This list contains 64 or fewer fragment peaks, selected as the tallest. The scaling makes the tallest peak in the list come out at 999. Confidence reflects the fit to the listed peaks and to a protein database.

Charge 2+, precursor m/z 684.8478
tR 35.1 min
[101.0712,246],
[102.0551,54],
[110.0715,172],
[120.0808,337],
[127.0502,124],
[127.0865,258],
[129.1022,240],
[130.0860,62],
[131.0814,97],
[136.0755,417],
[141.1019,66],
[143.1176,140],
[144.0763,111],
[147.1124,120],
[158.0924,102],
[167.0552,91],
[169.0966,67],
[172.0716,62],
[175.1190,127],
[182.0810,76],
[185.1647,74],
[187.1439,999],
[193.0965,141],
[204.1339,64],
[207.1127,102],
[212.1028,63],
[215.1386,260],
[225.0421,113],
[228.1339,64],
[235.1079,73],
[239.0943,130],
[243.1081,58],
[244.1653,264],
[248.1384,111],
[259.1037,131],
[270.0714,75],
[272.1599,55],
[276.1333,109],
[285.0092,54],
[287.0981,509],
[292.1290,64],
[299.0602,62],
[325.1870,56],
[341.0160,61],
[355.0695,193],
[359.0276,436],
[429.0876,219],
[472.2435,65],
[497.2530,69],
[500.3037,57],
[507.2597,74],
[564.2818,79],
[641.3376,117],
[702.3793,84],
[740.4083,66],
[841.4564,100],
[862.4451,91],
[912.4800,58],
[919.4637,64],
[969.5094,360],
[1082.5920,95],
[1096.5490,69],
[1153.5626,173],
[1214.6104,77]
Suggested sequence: [Carbamidomethyl]-NDIGATVHELSR [0.75]; ND[Carbamidomethyl]IGATVHELSR [0.05]
Positional isomers that this scan does not fully resolve.
Peaks accounted for, taking the likeliest candidate:
[101.0712,246] = ?,
[102.0551,54] = imm(E),
[110.0715,172] = imm(H),
[120.0808,337] = ?,
[127.0502,124] = ?,
[127.0865,258] = ?,
[129.1022,240] = ?,
[130.0860,62] = ?,
[131.0814,97] = ?,
[136.0755,417] = ?,
[141.1019,66] = ?,
[143.1176,140] = ?,
[144.0763,111] = a1,
[147.1124,120] = ?,
[158.0924,102] = y1-NH3,
[167.0552,91] = ?,
[169.0966,67] = ?,
[172.0716,62] = b1,
[175.1190,127] = y1,
[182.0810,76] = ?,
[185.1647,74] = ?,
[187.1439,999] = ?,
[193.0965,141] = ?,
[204.1339,64] = ?,
[207.1127,102] = ?,
[212.1028,63] = ?,
[215.1386,260] = ?,
[225.0421,113] = ?,
[228.1339,64] = ?,
[235.1079,73] = ?,
[239.0943,130] = ?,
[243.1081,58] = ?,
[244.1653,264] = ?,
[248.1384,111] = ?,
[259.1037,131] = a2,
[270.0714,75] = b2-NH3,
[272.1599,55] = internal-ATV,
[276.1333,109] = ?,
[285.0092,54] = ?,
[287.0981,509] = b2,
[292.1290,64] = ?,
[299.0602,62] = ?,
[325.1870,56] = ?,
[341.0160,61] = ?,
[355.0695,193] = ?,
[359.0276,436] = ?,
[429.0876,219] = ?,
[472.2435,65] = ?,
[497.2530,69] = ?,
[500.3037,57] = ?,
[507.2597,74] = ?,
[564.2818,79] = ?,
[641.3376,117] = y5,
[702.3793,84] = ?,
[740.4083,66] = y6,
[841.4564,100] = y7,
[862.4451,91] = ?,
[912.4800,58] = y8,
[919.4637,64] = ?,
[969.5094,360] = y9,
[1082.5920,95] = y10,
[1096.5490,69] = ?,
[1153.5626,173] = ?,
[1214.6104,77] = ?

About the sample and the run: Sample conditions: material: liver. Peptides were produced with trypsin as the protease. Frag. method: HCD.